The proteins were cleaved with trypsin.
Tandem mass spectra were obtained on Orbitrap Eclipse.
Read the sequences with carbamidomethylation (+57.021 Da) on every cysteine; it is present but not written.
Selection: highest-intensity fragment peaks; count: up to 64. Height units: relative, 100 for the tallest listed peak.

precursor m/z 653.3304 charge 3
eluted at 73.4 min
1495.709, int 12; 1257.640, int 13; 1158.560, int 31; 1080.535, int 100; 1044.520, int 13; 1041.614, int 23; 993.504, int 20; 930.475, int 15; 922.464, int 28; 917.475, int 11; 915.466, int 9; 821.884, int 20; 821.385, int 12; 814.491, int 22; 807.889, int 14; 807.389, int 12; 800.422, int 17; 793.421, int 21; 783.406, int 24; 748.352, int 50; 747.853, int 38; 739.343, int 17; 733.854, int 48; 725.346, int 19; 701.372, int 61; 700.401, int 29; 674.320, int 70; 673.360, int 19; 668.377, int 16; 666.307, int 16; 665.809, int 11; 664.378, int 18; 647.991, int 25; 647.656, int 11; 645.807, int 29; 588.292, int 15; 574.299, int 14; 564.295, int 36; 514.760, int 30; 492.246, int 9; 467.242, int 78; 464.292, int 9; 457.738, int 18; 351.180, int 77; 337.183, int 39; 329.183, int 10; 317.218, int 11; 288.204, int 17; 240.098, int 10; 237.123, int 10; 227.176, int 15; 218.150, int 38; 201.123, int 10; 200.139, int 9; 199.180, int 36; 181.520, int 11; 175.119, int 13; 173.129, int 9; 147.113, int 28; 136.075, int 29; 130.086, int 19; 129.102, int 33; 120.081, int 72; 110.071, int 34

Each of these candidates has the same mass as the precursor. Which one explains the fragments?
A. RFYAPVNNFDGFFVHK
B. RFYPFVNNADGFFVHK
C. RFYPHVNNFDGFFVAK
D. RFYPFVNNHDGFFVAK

Answer: C
Count of matched b and y ions: 2 for A, 3 for B, 21 for C and 13 for D.

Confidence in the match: very strong, 99%
Peak assignments: y1+ at 147.113, y2+ at 218.150, y3+ at 317.218, y4+ at 464.292, y6+ at 668.377, y7+ at 783.406, y8+ at 930.475, y9+ at 1044.520, y10+ at 1158.560, y11+ at 1257.640, b3+ at 467.242, b4+ at 564.295, b5++ at 351.180, b6+ at 800.422, b7++ at 457.738, b8++ at 514.760, b9++ at 588.292, b10++ at 645.807, b11++ at 674.320, b12++ at 747.853, b13++ at 821.385, y1-H2O+ at 129.102, y1-NH3+ at 130.086, y2-H2O+ at 200.139, y2-NH3+ at 201.123, b11-NH3++ at 665.809, b12-NH3++ at 739.343, precursor-NH3+++ at 647.656, immonium H at 110.071, immonium F at 120.081, immonium Y at 136.075, b11-NH3++ 13C at 666.307, b12++ 13C at 748.352, b13++ 13C at 821.884